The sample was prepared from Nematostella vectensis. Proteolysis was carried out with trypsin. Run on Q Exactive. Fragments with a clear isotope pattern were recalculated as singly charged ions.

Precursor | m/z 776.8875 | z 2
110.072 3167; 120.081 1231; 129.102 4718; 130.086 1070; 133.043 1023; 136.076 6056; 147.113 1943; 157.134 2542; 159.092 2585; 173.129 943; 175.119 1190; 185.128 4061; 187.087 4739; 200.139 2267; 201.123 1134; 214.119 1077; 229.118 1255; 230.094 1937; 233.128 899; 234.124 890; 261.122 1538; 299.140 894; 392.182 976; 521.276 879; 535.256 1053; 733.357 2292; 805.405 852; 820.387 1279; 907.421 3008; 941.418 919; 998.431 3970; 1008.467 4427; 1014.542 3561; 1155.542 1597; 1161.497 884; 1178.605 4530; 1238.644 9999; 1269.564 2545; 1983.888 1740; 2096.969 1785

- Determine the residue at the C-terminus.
  Residue: lysine (K).

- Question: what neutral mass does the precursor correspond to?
  1551.760 Da, calculated as (m/z − 1.00728) × 2.

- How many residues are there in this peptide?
  A total of 14 residues.

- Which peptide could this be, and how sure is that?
    ALVNFTSSPDC(cam)LTK (prob. 99%)

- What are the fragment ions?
  147.113  y1
521.276  y4
733.357  y6
820.387  y7
907.421  y8
1008.467  y9
1155.542  y10
185.128  b2
129.102  y1-H2O
130.086  y1-NH3
157.134  a2
120.081  imm. F
133.043  imm. C(cam)